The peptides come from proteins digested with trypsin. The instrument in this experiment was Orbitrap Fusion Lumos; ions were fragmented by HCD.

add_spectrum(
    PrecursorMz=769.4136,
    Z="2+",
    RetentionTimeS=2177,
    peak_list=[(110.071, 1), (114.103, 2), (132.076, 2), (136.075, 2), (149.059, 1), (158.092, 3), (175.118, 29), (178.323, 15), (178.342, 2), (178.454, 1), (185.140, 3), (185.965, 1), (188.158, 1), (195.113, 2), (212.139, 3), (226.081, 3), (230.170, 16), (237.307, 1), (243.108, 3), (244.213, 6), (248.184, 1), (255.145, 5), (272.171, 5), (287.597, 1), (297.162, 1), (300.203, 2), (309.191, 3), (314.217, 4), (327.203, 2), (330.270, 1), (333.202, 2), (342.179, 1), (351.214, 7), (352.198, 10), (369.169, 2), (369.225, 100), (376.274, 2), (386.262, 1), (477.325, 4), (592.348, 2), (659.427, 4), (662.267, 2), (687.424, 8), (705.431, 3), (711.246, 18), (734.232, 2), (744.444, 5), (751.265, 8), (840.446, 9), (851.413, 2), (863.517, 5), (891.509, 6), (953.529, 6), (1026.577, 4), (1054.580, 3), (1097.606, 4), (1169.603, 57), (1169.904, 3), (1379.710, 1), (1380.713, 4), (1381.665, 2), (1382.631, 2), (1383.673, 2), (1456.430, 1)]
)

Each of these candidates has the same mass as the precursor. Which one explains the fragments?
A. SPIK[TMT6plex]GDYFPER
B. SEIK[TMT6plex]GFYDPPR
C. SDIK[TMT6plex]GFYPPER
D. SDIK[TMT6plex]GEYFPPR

Chosen: B (SEIK[TMT6plex]GFYDPPR).

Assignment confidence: 99%
What each peak is:
- 175.118: y1
- 272.171: y2
- 369.225: y3
- 851.413: y7
- 687.424: b4
- 744.444: b5
- 891.509: b6
- 1054.580: b7
- 1169.603: b8
- 158.092: y1-NH3
- 255.145: y2-NH3
- 351.214: y3-H2O
- 352.198: y3-NH3
- 659.427: a4
- 863.517: a6
- 1026.577: a7
- 195.113: internal PP
- 136.075: immonium Y
- 230.170: intact tag